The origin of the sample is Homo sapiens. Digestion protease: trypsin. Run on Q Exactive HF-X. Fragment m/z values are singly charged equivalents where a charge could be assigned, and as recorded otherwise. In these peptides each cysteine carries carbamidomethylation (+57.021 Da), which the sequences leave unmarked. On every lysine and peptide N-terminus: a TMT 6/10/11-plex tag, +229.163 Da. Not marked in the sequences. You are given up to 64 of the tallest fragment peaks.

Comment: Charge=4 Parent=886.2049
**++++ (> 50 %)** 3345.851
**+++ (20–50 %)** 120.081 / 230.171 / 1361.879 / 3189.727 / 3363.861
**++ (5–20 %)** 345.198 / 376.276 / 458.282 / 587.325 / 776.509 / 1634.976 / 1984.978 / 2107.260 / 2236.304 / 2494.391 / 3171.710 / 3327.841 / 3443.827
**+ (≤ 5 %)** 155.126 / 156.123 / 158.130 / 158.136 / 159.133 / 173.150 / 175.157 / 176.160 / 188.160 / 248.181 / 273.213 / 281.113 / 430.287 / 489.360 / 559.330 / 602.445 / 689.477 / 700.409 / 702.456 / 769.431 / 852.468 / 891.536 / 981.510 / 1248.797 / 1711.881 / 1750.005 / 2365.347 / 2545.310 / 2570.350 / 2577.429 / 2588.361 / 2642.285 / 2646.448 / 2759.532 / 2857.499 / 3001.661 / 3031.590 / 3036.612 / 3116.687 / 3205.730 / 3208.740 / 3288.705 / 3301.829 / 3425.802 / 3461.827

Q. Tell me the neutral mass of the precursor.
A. Subtract 1.00728 from the m/z and multiply the result by 4: 3540.790 Da.

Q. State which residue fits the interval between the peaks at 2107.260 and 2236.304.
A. The gap amounts to 129.044; the matching residue is glutamate (E) at residue mass 129.043.

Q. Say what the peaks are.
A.
230.17 cleaved tag
1361.88 y8
345.20 b1
587.33 b3
376.28 y1
776.51 y5
1634.98 y11
2494.39 y16
2236.30 y14
458.28 b2
2107.26 y13
2365.35 y15
489.36 y2
700.41 b4
430.29 a2
2577.43 y17-H3PO4
891.54 y6
769.43 b5-H3PO4
1750.01 y12
602.45 y3
689.48 y4
1248.80 y7
559.33 a3
2857.50 y19-H3PO4

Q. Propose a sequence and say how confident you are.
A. DIEIS[Phospho]T[Phospho]EEEKDTGDLKDSSLLK - 99%

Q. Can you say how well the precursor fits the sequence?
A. The deviation from the calculated m/z of 886.2051 is -0.2 ppm.

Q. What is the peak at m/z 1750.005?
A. Ion: y12. m/z: 1750.005. Corresponds to the last 12 residues (DTGDLKDSSLLK), charge 1+.